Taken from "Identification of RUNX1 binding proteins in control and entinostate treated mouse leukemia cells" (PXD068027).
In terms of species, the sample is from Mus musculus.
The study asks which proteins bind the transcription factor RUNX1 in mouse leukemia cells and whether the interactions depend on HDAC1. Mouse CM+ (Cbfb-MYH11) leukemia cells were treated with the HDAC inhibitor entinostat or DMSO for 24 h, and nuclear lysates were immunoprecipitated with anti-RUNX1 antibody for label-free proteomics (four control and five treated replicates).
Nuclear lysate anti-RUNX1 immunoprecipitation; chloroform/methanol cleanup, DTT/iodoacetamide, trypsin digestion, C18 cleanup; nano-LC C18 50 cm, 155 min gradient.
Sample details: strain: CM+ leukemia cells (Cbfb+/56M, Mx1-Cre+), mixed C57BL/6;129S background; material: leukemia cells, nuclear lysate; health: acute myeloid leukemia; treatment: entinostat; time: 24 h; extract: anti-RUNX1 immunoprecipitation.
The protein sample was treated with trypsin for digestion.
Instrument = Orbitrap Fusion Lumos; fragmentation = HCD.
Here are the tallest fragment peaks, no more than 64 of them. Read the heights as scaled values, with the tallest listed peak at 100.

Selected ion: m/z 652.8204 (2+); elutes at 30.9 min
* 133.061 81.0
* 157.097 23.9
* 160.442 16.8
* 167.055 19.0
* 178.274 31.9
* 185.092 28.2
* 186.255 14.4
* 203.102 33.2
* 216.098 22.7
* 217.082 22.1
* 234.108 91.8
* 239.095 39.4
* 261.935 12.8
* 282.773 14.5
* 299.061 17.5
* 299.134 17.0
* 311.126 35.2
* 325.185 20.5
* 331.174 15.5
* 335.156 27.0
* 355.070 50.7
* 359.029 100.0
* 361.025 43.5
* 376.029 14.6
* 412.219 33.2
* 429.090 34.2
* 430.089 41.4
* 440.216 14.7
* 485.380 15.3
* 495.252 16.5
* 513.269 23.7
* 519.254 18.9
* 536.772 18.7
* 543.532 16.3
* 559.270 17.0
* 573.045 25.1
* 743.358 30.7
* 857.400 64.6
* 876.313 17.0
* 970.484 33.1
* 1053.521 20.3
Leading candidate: SPQVTTENITTN
Confidence: 0.99
Mods: none
Calculated mass: 1303.6256 Da
Precursor error: +0.5 ppm
Backbone bonds with an ion: 8 of 11
Protein match: Proliferation marker protein Ki-67 (Mki67, E9PVX6)
Protein positions: 1000-1011
Species: Mus musculus
Cleavage: one end was not made by the enzyme
Marked peaks: 133.061 (y(1)); 234.108 (y(2)); 335.156 (y(3)); 185.092 (b(2)); 412.219 (b(4)); 513.269 (b(5)); 743.358 (b(7)); 857.400 (b(8)); 970.484 (b(9)); 216.098 (y(2)-H2O); 217.082 (y(2)-NH3); 495.252 (b(5)-H2O); 1053.521 (b(10)-H2O); 157.097 (a(2)); 203.102 (internal-TT); 325.185 (internal-PQV)